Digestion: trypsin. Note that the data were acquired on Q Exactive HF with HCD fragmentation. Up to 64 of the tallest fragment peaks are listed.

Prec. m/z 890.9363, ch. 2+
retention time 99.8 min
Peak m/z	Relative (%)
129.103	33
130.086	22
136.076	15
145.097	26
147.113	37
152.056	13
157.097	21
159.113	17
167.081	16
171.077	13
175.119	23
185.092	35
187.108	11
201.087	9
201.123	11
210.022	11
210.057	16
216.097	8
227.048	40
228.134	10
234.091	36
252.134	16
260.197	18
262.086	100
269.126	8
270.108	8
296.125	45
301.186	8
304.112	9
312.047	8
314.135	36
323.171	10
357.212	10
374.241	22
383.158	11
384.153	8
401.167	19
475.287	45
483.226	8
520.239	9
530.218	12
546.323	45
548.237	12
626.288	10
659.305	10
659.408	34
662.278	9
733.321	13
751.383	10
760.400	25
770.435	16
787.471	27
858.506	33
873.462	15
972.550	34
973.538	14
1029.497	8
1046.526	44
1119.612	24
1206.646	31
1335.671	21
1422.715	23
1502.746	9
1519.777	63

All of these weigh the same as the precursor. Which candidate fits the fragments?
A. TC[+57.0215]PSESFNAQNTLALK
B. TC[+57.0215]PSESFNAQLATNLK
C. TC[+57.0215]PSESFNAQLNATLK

TC[+57.0215]PSESFNAQLATNLK (B). The number of matched b and y ions is 13 for A, 16 for B and 14 for C.

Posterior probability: 99%
Matched peaks: 129.10 = y1-H2O, 130.09 = y1-NH3, 147.11 = y1, 157.10 = PS-CO internal, 167.08 = PS-H2O internal, 185.09 = PS internal, 216.10 = TN internal, 228.13 = NL internal, 234.09 = a2, 260.20 = y2, 262.09 = b2, 296.13 = PSE-H2O internal, 304.11 = SES internal, 314.14 = PSE internal, 357.21 = y3-NH3, 374.24 = y3, 401.17 = PSES internal, 475.29 = y4, 546.32 = y5, 548.24 = PSESF internal, 659.41 = y6, 662.28 = PSESFN internal, 751.38 = y14-H2O²⁺, 760.40 = y14²⁺, 770.44 = y7-NH3, 787.47 = y7, 858.51 = y8, 972.55 = y9, 1119.61 = y10, 1206.65 = y11, 1335.67 = y12, 1422.72 = y13, 1502.75 = y14-NH3, 1519.78 = y14